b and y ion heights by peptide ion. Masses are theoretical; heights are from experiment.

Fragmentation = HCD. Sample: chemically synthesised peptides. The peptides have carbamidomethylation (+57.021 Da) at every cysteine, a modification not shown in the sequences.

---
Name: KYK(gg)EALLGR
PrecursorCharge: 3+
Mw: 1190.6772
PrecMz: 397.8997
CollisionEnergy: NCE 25
msms:
  173.116: 5  # y3^2+
  175.119: 8  # y1
  229.658: 7  # y4^2+
  232.140: 38  # y2
  267.655: 3  # b3^2+
  292.166: 3  # b2
  332.177: 3  # b4^2+
  345.224: 100  # y3
  367.695: 7  # b5^2+
  424.237: 2  # b6^2+
  450.767: 2  # y7^2+
  458.309: 47  # y4
  529.346: 23  # y5
  532.298: 1  # y8^2+
  534.303: 6  # b3
  658.388: 7  # y6
  663.346: 9  # b4
  734.383: 26  # b5
  847.467: 11  # b6

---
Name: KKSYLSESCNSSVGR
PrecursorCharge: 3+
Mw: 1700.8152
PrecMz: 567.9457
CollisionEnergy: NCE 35
msms:
  129.102: 34  # b2^2+
  175.119: 18  # y1
  232.140: 33  # y2
  253.140: 1  # y5^2+
  257.197: 11  # b2
  331.209: 32  # y3
  344.229: 5  # b3
  354.208: 2  # b6^2+
  390.177: 9  # y7^2+
  418.241: 67  # y4
  418.729: 6  # b7^2+
  433.693: 4  # y8^2+
  462.245: 7  # b8^2+
  505.273: 96  # y5
  507.293: 8  # b4
  598.272: 5  # y11^2+
  599.282: 5  # b10^2+
  619.316: 100  # y6
  620.377: 11  # b5
  642.798: 3  # b11^2+
  707.409: 12  # b6
  779.346: 36  # y7
  836.451: 12  # b7
  866.378: 33  # y8
  923.483: 10  # b8
  995.421: 4  # y9
  1082.453: 5  # y10

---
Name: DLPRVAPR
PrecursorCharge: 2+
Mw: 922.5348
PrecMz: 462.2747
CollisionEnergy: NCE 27
msms:
  175.119: 2  # y1
  229.118: 2  # b2
  348.219: 11  # y6^2+
  404.761: 100  # y7^2+
  442.277: 2  # y4
  581.341: 1  # b5
  652.378: 3  # b6

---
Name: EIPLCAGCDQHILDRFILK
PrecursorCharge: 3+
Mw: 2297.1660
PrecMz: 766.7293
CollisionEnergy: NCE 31
msms:
  147.113: 13  # y1
  243.134: 11  # b2
  260.197: 9  # y2
  340.187: 3  # b3
  577.856: 3  # y9^2+
  641.885: 8  # y10^2+
  676.450: 9  # y5
  699.399: 4  # y11^2+
  779.414: 6  # y12^2+
  791.477: 4  # y6
  807.925: 29  # y13^2+
  843.443: 48  # y14^2+
  904.561: 10  # y7
  923.459: 100  # y15^2+
  980.001: 35  # y16^2+
  1017.646: 6  # y8
  1028.527: 71  # y17^2+
  1076.537: 1  # b18^2+
  1154.704: 4  # y9
  1282.763: 4  # y10

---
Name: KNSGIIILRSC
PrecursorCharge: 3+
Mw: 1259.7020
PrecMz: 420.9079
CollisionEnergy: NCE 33
msms:
  179.048: 17  # y1
  243.145: 9  # b2
  266.081: 11  # y2
  324.679: 2  # y5^2+
  330.177: 2  # b3
  387.199: 10  # b4
  422.182: 20  # y3
  500.283: 50  # b5
  535.266: 100  # y4
  613.367: 22  # b6
  648.350: 78  # y5
  726.451: 2  # b7
  761.434: 10  # y6

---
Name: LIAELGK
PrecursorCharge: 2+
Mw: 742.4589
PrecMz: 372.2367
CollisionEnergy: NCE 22
msms:
  204.134: 5  # y2
  227.175: 17  # b2
  315.695: 2  # y6^2+
  317.218: 8  # y3
  446.261: 3  # y4
  517.298: 100  # y5
  630.382: 19  # y6

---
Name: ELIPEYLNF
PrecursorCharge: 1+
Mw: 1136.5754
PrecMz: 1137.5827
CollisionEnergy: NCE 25
msms:
  243.134: 4  # b2
  280.129: 3  # y2
  356.218: 3  # b3
  556.277: 5  # y4
  582.313: 2  # b5
  745.377: 22  # b6
  782.372: 100  # y6
  858.461: 10  # b7
  895.456: 7  # y7
  972.504: 4  # b8

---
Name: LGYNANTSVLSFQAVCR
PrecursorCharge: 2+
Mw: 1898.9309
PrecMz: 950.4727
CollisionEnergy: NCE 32
msms:
  175.119: 29  # y1
  335.150: 18  # y2
  434.218: 15  # y3
  448.219: 11  # b4
  505.255: 31  # y4
  519.256: 15  # b5
  633.299: 22  # b6
  780.382: 27  # y6
  867.414: 92  # y7
  980.498: 100  # y8
  1079.567: 37  # y9
  1166.599: 82  # y10
  1267.646: 51  # y11
  1381.689: 74  # y12
  1452.726: 21  # y13
  1566.769: 11  # y14

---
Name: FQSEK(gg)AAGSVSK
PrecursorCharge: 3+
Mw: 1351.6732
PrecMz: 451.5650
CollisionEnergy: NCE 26
msms:
  147.113: 6  # y1
  234.145: 20  # y2
  274.656: 6  # y6^2+
  276.134: 59  # b2
  310.174: 2  # y7^2+
  333.213: 7  # y3
  363.166: 5  # b3
  367.677: 9  # b5^2+
  403.196: 10  # b6^2+
  420.245: 11  # y4
  431.243: 26  # y8^2+
  438.714: 7  # b7^2+
  477.267: 100  # y5
  492.209: 10  # b4
  495.764: 3  # y9^2+
  539.280: 67  # y10^2+
  548.304: 100  # y6
  603.310: 7  # y11^2+
  619.341: 66  # y7
  734.347: 5  # b5
  805.384: 6  # b6
  861.479: 6  # y8

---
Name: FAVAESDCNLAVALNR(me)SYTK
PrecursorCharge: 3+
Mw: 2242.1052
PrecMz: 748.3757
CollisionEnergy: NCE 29
msms:
  147.113: 1  # y1
  219.113: 63  # b2
  248.160: 3  # y2
  318.181: 24  # b3
  389.218: 5  # b4
  411.224: 1  # y3
  483.772: 2  # y8^2+
  518.261: 2  # b5
  533.306: 1  # y9^2+
  568.825: 3  # y10^2+
  625.367: 2  # y11^2+
  668.373: 1  # y5
  682.388: 3  # y12^2+
  762.404: 14  # y13^2+
  782.416: 4  # y6
  819.917: 14  # y14^2+
  863.433: 56  # y15^2+
  895.500: 5  # y7
  927.954: 57  # y16^2+
  963.473: 100  # y17^2+
  966.537: 15  # y8
  1013.007: 37  # y18^2+
  1048.526: 8  # y19^2+
  1049.007: 8  # b19^2+
  1065.605: 9  # y9
  1136.642: 11  # y10
  1249.726: 2  # y11
  1363.769: 1  # y12

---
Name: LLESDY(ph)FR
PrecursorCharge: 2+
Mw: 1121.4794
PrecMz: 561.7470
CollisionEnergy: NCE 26
msms:
  175.119: 4  # y1
  227.175: 59  # b2
  322.187: 7  # y2
  340.626: 3  # y4^2+
  356.218: 8  # b3
  384.142: 1  # y5^2+
  448.663: 5  # y6^2+
  505.205: 13  # y7^2+
  565.217: 9  # y3
  680.244: 15  # y4
  767.276: 74  # y5
  896.319: 100  # y6
  1009.403: 20  # y7

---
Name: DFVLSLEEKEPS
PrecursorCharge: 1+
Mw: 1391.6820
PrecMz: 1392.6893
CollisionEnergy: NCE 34
msms:
  106.050: 4  # y1
  203.103: 24  # y2
  263.103: 58  # b2
  362.171: 100  # b3
  460.240: 18  # y4
  475.255: 34  # b4
  562.287: 27  # b5
  589.283: 8  # y5
  675.371: 7  # b6
  718.325: 3  # y6
  804.414: 9  # b7
  933.456: 4  # b8
  1190.594: 14  # b10